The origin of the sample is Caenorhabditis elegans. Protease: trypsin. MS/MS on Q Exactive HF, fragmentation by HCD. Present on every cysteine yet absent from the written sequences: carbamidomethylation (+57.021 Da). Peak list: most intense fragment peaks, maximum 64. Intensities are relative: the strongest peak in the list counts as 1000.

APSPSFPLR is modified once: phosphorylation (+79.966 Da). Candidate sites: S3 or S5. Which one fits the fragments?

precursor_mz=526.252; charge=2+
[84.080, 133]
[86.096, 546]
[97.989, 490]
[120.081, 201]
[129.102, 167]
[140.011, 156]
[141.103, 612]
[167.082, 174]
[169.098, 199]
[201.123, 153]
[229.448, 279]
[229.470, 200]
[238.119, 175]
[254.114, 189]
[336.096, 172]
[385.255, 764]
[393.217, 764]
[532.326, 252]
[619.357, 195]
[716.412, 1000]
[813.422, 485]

Supporting ion data: b3+ at 336.096, y5+ at 619.357 and y6+ at 716.412. Fit: S3, not S5. The site is S3, that is, APS(ph)PSFPLR.

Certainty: 99%
Matched peaks: 385.26 = y3+, 532.33 = y4+, 619.36 = y5+, 716.41 = y6+, 169.10 = b2+, 336.10 = b3+, 393.22 = y7-H3PO4++, 238.12 = b3-H3PO4+, 141.10 = a2+, 86.10 = Imm-L/I, 120.08 = Imm-F